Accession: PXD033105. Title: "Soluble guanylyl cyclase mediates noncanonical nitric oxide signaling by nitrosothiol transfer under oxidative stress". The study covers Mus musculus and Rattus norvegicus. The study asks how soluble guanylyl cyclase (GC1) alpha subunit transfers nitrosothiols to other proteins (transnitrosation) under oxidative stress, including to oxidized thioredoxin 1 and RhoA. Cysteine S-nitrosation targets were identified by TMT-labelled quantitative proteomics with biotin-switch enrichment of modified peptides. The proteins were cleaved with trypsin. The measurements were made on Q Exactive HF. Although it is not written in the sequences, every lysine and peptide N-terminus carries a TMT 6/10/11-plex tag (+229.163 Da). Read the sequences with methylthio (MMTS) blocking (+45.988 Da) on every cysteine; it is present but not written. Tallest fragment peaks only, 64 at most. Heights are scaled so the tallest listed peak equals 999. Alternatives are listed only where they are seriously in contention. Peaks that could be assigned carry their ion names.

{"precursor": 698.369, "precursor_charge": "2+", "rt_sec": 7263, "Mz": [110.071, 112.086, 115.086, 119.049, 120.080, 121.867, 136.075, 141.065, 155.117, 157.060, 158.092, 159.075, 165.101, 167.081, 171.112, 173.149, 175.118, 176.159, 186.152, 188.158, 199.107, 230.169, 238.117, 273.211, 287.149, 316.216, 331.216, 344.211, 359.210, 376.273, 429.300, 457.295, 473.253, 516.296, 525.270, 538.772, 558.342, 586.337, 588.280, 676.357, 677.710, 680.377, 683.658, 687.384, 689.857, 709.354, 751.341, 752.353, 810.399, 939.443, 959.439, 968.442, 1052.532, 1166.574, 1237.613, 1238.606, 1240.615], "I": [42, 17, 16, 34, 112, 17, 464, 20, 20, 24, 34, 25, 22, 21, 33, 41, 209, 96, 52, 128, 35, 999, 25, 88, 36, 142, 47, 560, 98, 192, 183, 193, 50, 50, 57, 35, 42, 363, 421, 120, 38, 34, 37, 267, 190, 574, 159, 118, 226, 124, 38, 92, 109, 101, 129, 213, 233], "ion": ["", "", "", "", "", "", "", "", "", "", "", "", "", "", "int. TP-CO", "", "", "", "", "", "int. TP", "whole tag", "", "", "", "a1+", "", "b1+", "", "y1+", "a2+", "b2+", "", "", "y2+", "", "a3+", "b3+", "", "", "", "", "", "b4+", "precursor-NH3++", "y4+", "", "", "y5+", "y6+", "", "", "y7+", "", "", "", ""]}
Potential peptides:
#1 NLETPSCK (confidence 0.99)
Mods: only the fixed ones | Calculated monoisotopic mass: 1394.7304 Da | Explained intensity: 55% | Cleavages seen: 6 of 7